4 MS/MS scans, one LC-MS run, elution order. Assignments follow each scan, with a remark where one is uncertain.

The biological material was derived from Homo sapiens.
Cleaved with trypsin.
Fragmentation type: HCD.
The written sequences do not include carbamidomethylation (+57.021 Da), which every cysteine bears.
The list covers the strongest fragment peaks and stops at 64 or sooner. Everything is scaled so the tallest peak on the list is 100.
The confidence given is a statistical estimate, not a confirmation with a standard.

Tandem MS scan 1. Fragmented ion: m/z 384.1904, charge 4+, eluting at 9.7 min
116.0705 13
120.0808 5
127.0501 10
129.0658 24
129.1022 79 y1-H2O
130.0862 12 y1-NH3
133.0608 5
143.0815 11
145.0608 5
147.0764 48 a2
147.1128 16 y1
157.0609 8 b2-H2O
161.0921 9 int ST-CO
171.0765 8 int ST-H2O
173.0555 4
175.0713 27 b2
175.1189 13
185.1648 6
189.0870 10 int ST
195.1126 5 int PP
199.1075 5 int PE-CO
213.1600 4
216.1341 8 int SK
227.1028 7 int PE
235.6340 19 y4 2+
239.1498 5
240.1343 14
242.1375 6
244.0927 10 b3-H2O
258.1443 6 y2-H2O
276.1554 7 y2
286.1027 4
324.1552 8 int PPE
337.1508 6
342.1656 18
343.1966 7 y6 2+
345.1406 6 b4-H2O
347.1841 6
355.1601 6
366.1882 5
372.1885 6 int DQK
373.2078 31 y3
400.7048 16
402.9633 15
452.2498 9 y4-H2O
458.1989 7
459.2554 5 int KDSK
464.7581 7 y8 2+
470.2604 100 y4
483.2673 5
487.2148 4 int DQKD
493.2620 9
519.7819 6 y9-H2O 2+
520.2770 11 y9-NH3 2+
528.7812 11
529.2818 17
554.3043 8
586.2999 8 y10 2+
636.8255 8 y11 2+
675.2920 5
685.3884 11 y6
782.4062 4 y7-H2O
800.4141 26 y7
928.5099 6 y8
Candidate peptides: {"SSSTDQKDSKPPEK": 0.99}
Mass error: +0.4 ppm | Share of listed intensity explained: 68% | Residues whose order the peaks leave open: D5-Q6, S9-K10

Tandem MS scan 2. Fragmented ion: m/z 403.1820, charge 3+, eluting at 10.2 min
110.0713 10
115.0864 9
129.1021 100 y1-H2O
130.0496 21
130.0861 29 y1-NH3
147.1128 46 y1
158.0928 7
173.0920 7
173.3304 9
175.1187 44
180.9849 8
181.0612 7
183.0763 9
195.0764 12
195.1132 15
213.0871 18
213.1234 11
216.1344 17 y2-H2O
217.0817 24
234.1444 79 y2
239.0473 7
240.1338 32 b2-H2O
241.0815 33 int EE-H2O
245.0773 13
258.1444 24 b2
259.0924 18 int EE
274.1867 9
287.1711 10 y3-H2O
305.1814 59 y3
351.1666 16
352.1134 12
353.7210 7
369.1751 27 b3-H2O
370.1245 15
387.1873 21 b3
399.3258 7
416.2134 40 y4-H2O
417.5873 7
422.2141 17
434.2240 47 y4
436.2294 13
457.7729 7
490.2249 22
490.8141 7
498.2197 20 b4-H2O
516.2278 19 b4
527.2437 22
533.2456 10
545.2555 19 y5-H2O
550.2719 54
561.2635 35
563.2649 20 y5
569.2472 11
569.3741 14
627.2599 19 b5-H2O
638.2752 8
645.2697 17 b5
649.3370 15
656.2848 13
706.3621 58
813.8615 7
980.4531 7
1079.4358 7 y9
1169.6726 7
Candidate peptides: {"KEEEEEEASK": 0.99}
Mass error: -0.8 ppm | Share of listed intensity explained: 53% | Residues whose order the peaks leave open: none

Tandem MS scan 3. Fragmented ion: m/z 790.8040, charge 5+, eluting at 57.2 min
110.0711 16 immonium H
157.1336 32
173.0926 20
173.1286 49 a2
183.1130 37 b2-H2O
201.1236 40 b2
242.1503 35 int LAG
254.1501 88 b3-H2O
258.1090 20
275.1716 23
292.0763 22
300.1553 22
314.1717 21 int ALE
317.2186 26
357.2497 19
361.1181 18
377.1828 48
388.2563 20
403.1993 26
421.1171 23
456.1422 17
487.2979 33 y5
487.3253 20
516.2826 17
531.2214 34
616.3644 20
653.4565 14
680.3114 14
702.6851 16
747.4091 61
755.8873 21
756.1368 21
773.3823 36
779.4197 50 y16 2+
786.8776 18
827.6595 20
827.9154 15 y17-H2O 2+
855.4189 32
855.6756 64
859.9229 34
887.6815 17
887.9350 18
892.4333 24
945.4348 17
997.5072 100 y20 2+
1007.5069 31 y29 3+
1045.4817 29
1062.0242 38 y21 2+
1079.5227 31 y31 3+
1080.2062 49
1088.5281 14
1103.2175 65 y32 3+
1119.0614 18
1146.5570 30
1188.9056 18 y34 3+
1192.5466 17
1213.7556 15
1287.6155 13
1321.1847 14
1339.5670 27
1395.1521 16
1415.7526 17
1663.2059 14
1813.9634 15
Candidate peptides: {"VTALEQASEPPRPAEHLEPSHDAGREEAATTALAGLAR at M+1": 0.60}

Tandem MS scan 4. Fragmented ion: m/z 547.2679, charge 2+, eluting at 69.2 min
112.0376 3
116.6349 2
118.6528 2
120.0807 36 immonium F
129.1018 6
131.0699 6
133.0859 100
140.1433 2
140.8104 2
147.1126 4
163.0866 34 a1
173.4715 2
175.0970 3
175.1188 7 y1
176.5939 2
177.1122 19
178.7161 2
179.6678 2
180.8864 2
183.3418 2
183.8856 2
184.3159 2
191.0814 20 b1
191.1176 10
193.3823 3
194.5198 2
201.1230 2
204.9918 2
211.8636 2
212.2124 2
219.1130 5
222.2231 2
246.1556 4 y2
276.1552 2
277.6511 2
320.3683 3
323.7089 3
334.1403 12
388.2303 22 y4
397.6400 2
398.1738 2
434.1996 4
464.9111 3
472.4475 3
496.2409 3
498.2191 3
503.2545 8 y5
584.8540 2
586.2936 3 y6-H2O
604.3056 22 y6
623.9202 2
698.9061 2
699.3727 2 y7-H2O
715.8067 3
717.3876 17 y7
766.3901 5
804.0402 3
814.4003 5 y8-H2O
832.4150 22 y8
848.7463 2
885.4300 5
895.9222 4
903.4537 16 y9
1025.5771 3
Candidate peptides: {"(carb)-FADLTDAAAR": 0.99}
Mass error: +1.2 ppm | Share of listed intensity explained: 44% | Residues whose order the peaks leave open: none